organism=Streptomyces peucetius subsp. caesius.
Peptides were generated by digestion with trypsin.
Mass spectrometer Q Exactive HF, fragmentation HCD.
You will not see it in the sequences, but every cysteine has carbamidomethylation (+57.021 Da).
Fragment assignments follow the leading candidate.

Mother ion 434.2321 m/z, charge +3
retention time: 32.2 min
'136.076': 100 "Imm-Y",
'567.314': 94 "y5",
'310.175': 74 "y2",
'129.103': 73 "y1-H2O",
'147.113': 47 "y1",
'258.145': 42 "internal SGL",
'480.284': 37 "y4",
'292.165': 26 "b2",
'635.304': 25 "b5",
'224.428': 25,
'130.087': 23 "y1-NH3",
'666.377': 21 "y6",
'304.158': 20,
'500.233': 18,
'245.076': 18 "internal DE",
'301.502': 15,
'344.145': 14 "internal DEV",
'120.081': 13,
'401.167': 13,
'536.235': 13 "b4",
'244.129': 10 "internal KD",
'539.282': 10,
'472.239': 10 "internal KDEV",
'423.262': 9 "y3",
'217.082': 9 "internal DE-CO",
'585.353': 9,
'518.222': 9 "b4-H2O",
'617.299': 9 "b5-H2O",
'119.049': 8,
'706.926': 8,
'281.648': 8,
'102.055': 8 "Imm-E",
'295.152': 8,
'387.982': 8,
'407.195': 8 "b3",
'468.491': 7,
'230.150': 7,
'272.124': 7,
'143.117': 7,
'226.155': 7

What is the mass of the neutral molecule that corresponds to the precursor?
1299.674 Da, where the mass equals 3 times (m/z − 1.00728).

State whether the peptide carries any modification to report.
The answer is no.

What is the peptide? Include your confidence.
YKDEVVSGLYK (confidence 99%)

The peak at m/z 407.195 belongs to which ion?
The m/z 407.195 peak is b3, meaning the first 3 residues (YKD), charge 1+.

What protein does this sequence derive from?
Dihydrolipoyl dehydrogenase (lpdA, A0ABY6I409), residues 90 to 100.